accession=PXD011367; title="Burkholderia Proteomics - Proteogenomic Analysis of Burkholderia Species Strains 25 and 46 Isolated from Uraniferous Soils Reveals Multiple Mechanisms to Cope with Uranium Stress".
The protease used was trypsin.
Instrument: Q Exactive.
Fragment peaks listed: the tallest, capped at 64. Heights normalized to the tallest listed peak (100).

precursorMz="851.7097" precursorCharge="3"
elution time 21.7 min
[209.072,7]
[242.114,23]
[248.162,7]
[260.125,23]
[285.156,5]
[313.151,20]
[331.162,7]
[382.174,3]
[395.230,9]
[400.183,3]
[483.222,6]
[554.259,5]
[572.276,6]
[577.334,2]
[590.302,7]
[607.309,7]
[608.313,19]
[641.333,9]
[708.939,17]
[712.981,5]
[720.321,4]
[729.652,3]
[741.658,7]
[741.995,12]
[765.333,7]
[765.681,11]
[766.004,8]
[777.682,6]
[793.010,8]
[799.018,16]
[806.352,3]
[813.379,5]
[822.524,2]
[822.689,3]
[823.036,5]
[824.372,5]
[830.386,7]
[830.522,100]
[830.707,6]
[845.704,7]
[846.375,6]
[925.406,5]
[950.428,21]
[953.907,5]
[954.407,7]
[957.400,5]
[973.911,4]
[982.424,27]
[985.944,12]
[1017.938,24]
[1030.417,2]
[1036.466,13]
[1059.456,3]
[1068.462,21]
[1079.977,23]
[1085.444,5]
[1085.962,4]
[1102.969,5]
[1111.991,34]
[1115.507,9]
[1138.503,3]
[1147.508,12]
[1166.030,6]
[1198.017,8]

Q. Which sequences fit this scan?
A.
1. SATASTAGGHTSERC[Carbamidomethyl]EHGDM[Oxidation]VFTK (0.99)

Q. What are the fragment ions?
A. y2 = 248.162; y3 = 395.230; y5 = 641.333; y7 = 813.379; y8 = 950.428; y13(2+) = 806.352; y15(2+) = 925.406; y16(2+) = 953.907; y17(2+) = 982.424; y18(2+) = 1017.938; y19(2+) = 1068.462; y20(2+) = 1111.991; y21(2+) = 1147.508; y21(3+) = 765.333; y22(2+) = 1198.017; y22(3+) = 799.018; b3 = 260.125; b4 = 331.162; b20(2+) = 1030.417; y5-64 = 577.334; y17-17(2+) = 973.911; y18-64(2+) = 985.944; y19-64(2+) = 1036.466; y19-18(2+) = 1059.456; y20-64(2+) = 1079.977; y20-18(2+) = 1102.969; y21-64(2+) = 1115.507; y21-18(2+) = 1138.503; y22-64(2+) = 1166.030; b3-18 = 242.114; b4-18 = 313.151; b5-18 = 400.183; b7-18 = 572.276; precursor-18(3+) = 845.704; y16(2+) isotope = 954.407